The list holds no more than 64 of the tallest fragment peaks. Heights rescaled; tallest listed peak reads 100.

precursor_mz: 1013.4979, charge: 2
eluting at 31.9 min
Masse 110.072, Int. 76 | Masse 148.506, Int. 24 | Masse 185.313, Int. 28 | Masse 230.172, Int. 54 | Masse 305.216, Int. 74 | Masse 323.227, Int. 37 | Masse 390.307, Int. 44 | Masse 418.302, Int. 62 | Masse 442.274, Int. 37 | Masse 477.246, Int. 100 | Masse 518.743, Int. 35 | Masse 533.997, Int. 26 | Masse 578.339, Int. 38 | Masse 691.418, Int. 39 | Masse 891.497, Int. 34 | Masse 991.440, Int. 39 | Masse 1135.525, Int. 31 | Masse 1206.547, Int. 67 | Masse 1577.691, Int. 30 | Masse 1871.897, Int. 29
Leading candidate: (tmtpro)-IC(cam)LEAGSPTGSGDQSSR
Assignment confidence: strong
Chemical formula: C75[13C]7H137N23[15N]2O32S
Share of listed intensity explained: 55%
Cleavages seen: 7 of 16
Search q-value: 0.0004
Neutral mass: 2024.981 Da
Order taken from the database: G6-S7, P8-D13, Q14-R17
Fragment annotation:
  477.246 y4
  991.440 y10
  1206.547 y13
  418.302 b1
  578.339 b2
  691.418 b3
  891.497 b5
  390.307 a1
  305.216 cleaved tag

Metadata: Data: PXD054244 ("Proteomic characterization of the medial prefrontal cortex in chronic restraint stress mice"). Taxon: Mus musculus. Conditions of this sample: material: medial prefrontal cortex. The proteins underwent trypsin digestion. Instrument used: Orbitrap Fusion Lumos.